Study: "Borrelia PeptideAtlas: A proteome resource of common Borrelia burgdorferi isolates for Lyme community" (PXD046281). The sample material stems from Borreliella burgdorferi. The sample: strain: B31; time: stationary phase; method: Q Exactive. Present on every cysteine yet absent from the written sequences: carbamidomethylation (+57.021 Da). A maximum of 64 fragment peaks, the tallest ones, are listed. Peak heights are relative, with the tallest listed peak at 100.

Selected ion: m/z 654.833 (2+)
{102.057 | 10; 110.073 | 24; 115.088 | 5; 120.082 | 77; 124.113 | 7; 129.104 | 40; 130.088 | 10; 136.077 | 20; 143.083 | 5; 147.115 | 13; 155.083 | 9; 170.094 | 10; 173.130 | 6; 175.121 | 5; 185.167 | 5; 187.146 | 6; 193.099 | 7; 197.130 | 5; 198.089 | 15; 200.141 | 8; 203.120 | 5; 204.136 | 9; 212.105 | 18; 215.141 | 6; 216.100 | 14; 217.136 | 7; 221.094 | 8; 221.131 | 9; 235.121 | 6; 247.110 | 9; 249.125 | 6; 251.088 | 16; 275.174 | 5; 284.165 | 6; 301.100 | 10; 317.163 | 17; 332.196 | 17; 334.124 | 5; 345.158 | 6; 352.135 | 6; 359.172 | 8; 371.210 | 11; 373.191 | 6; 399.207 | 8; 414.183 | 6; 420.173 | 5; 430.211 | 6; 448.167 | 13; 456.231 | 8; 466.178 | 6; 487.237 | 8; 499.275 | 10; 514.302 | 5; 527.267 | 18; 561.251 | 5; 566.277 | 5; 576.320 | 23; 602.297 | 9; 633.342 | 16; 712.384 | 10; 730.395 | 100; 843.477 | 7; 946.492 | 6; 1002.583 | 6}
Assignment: GTFCIPGPFGAGK - 0.99
Theoretical neutral mass: 1307.6332 Da | Cleavages seen: 8 of 12 | Observed mass: 1307.651 Da
Explained peaks: 147.115: y1; 204.136: y2; 275.174: y3; 332.196: y4; 576.320: y6; 633.342: y7; 730.395: y8; 843.477: y9; 466.178: b4; 129.104: y1-18; 130.088: y1-17; 448.167: b4-18; 561.251: b5-18; 155.083: internal PG; 221.131: internal TF-28; 249.125: internal TF; 359.172: internal GPFG; 373.191: internal PFGA; 399.207: internal PGPF; 430.211: internal PFGAG; 456.231: internal PGPFG; 527.267: internal PGPFGA; 120.082: imm F